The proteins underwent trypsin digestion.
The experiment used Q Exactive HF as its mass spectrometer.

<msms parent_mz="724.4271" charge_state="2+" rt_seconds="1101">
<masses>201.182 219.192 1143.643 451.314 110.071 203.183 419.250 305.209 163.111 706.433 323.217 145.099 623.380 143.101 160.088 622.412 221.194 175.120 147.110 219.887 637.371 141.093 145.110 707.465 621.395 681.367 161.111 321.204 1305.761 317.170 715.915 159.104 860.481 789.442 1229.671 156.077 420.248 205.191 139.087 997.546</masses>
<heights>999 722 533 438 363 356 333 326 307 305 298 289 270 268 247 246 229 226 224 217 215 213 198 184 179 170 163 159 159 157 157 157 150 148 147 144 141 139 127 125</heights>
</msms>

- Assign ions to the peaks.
  y1	451.314
imm(H)	110.071
b1	419.250
parent-NH3++	715.915
b5	860.481
b4	789.442
b6	997.546

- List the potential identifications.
  [iTRAQ8plex]-NIQEAHK[iTRAQ8plex], probability 95%

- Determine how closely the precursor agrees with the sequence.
  The m/z should be 724.4275 in theory, so the error is -0.5 ppm.

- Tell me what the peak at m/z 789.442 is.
  Ion b4 is the peak at m/z 789.442: the first 4 residues (NIQE), charge 1+.